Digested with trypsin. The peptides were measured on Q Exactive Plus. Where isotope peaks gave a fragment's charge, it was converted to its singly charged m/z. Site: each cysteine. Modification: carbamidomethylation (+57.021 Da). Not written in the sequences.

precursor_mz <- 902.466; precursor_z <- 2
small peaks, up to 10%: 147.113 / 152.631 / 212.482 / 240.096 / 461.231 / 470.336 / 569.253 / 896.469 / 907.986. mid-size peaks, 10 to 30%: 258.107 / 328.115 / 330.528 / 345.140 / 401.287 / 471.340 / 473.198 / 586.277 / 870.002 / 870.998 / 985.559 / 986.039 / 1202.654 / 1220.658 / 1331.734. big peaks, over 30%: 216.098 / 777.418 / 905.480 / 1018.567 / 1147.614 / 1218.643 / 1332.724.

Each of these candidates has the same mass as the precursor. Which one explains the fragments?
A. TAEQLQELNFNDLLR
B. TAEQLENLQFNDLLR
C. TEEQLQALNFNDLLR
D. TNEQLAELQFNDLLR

Candidate D.

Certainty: 99%
Matched peaks: 216.098 b2+, 240.096 int. EQ-H2O, 258.107 int. EQ, 328.115 b3-NH3+, 345.140 b3+, 401.287 y3+, 473.198 b4+, 569.253 b5-NH3+, 586.277 b5+, 777.418 y6+, 905.480 y7+, 1018.567 y8+, 1147.614 y9+, 1218.643 y10+, 1331.734 y11+